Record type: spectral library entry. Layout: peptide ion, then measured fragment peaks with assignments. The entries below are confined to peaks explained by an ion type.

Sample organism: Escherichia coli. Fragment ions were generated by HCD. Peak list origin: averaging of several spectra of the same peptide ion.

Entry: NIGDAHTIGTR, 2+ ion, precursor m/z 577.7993
(110.071 m/z, 518) [H immonium]
(112.087 m/z, 107) [R-NH3 immonium]
(158.092 m/z, 158) [y1-NH3]
(175.119 m/z, 628) [y1]
(200.139 m/z, 999) [a2]
(228.135 m/z, 170) [b2]
(333.189 m/z, 136) [y3]
(342.692 m/z, 135) [y6^2+]
(446.276 m/z, 113) [y4]
(464.237 m/z, 124) [y9^2+]
(547.320 m/z, 393) [y5]
(684.377 m/z, 217) [y6]
(755.418 m/z, 302) [y7]
(927.465 m/z, 539) [y9]
Confidence in the match: near certain, 99%

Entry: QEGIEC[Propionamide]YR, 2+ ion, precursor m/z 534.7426
(101.071 m/z, 162) [a1]
(102.055 m/z, 94) [E immonium]
(112.087 m/z, 65) [R-NH3 immonium]
(136.075 m/z, 692) [Y immonium]
(143.118 m/z, 535) [int. GI-CO]
(158.092 m/z, 136) [y1-NH3]
(171.113 m/z, 80) [int. GI]
(175.119 m/z, 627) [y1]
(230.113 m/z, 170) [a2]
(240.097 m/z, 363) [b2-H2O]
(241.081 m/z, 188) [b2-NH3]
(258.109 m/z, 71) [b2]
(297.119 m/z, 114) [b3-H2O]
(298.103 m/z, 56) [b3-NH3]
(321.155 m/z, 136) [y2-NH3]
(338.181 m/z, 166) [y2]
(495.203 m/z, 70) [y3-NH3]
(512.227 m/z, 499) [y3]
(525.737 m/z, 600) [precursor-H2O^2+]
(539.246 m/z, 59) [b5-H2O]
(623.259 m/z, 197) [y4-H2O]
(624.249 m/z, 84) [y4-NH3]
(641.269 m/z, 999) [y4]
(754.354 m/z, 108) [y5]
(811.375 m/z, 909) [y6]
(940.417 m/z, 137) [y7]
Confidence in the match: near certain, 99%